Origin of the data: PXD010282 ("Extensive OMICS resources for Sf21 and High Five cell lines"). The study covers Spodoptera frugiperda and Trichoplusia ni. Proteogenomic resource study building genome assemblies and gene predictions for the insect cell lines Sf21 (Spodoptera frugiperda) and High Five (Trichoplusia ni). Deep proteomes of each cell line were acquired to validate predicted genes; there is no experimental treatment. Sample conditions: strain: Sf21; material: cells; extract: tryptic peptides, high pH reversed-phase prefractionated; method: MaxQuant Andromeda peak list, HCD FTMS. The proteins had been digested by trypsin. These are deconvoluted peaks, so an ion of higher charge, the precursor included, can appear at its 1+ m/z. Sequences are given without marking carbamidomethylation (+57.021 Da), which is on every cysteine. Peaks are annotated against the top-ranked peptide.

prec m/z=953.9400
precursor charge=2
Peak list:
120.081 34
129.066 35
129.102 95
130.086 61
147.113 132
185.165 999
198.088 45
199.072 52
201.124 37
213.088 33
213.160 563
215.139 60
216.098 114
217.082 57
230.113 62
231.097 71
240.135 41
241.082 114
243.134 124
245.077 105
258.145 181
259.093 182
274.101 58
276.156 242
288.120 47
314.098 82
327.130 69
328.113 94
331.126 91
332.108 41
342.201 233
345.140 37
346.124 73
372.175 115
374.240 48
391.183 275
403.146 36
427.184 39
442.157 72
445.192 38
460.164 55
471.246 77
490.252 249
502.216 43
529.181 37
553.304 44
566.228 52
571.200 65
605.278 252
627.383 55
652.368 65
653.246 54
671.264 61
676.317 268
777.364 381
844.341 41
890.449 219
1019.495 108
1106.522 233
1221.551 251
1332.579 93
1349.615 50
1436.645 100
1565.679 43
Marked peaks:
* 147.113 = y1+
* 276.156 = y2+
* 391.183 = y3+
* 490.252 = y4+
* 605.278 = y5+
* 676.317 = y6+
* 777.364 = y7+
* 890.449 = y8+
* 1019.495 = y9+
* 1106.522 = y10+
* 1221.551 = y11+
* 1349.615 = y12+
* 1436.645 = y13+
* 1565.679 = y14+
* 213.160 = b2+
* 342.201 = b3+
* 471.246 = b4+
* 129.102 = y1-H2O+
* 130.086 = y1-NH3+
* 258.145 = y2-H2O+
* 1332.579 = y12-NH3+
* 185.165 = a2+
* 198.088 = internal-SQ-H2O
* 199.072 = internal-ES-H2O
* 215.139 = internal-LT
* 216.098 = internal-SQ
* 217.082 = internal-ES
* 231.097 = internal-EE-CO
* 241.082 = internal-EE-H2O
* 243.134 = internal-IE
* 245.077 = internal-DE
* 259.093 = internal-EE
* 288.120 = internal-TAD
* 314.098 = internal-DSE-H2O
* 327.130 = internal-ESQ-H2O
* 328.113 = internal-EES-H2O
* 331.126 = internal-SQD
* 332.108 = internal-DSE
* 345.140 = internal-ESQ
* 346.124 = internal-EES
* 372.175 = internal-IEE
* 445.192 = internal-DSEL
First choice: VIEESQDSELTADVDEK
Reliability: 99%
Mods: none; Theoretical neutral mass: 1905.8691 Da; Matched intensity: 86%; Backbone bonds with an ion: 15 of 16; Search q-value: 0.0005; Neutral mass: 1905.865 Da; Residues whose order the peaks leave open: V1-I2